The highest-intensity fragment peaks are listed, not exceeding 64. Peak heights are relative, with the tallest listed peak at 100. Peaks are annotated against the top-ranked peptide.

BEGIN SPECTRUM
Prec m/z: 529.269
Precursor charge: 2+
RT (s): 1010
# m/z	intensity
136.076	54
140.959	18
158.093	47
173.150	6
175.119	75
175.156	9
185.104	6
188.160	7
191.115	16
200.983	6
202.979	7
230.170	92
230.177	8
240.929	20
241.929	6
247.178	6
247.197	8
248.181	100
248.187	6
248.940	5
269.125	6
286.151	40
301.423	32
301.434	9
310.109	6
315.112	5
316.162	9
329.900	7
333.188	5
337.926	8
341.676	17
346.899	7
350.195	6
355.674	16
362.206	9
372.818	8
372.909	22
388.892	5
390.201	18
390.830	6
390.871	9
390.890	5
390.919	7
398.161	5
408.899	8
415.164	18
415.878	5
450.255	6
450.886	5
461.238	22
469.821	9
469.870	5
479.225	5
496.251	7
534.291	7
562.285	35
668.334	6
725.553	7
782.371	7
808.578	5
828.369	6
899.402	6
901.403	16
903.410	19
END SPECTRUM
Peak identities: y1 = 175.12, y3 = 333.19, y4 = 496.25, y6 = 668.33, b1 = 390.20, b2 = 461.24, b3 = 562.29, b5 = 782.37, y1-NH3 = 158.09, y3-NH3 = 316.16, y4-NH3 = 479.23, a1 = 362.21, a3 = 534.29, imm(Y) = 136.08, intact tag = 230.17
Best hit: (tmt)-C(cam)ATYGTR
Reliability: very strong, 99%
Modified residues: a TMT 6/10/11-plex tag on the N-terminus and carbamidomethylation on C1
Calculated mass: 1056.5225 Da
Bond coverage: 6 of 6
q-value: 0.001
From protein: Transport and Golgi organization 2 homolog (Tango2, P54797)
Organism: Mus musculus

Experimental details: Derived from Mus musculus. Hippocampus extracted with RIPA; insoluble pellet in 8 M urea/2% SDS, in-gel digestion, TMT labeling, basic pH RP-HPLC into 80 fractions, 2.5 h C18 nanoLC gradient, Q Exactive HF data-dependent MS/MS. Sample conditions: run type: fraction series; material: hippocampus; time: 12 months of age; extract: RIPA-insoluble fraction (8 M urea, 2% SDS); tmt mix: wild type and N40K transgenic; fraction: 33. enzyme=trypsin. Acquisition: HCD on Q Exactive HF.